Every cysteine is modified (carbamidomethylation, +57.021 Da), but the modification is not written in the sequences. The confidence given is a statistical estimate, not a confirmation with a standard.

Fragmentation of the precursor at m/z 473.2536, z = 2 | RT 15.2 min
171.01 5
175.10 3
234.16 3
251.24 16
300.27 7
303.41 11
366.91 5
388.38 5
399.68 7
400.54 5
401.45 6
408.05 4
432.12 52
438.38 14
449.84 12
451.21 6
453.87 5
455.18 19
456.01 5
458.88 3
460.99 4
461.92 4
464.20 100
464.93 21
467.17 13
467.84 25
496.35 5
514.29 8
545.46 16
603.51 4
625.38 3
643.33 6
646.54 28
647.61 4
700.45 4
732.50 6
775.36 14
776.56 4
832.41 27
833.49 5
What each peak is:
- 175.10: y1 +R
- 303.41: y2 +Q
- 432.12: y3 +E
- 545.46: y4 +L
- 646.54: y5 +T
- 775.36: y6 +E
- 388.38: y6^2+
- 832.41: y7 +G
- 171.01: b2 +IG
- 300.27: b3 +E
- 401.45: b4 +T
- 514.29: b5 +L
- 643.33: b6 +E
- 496.35: b5-18
- 625.38: b6-18
- 464.20: p-18^2+
- 647.61: y5 M+1
- 776.56: y6 M+1
- 833.49: y7 M+1
Possible identities:
  IGETLEQR (confident)
Calculated monoisotopic mass: 944.4927 Da | Precursor error: -0.1 ppm | Matched intensity: 62% | Residues the ladder does not order: none

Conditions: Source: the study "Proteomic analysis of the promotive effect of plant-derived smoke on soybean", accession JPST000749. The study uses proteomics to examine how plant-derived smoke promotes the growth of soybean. Conditions of this sample: organism: Glycine max (soybean). Proteins were subjected to digestion with trypsin. Source instrument: LTQ Orbitrap. The fragment scans are low resolution (about ±0.5 m/z).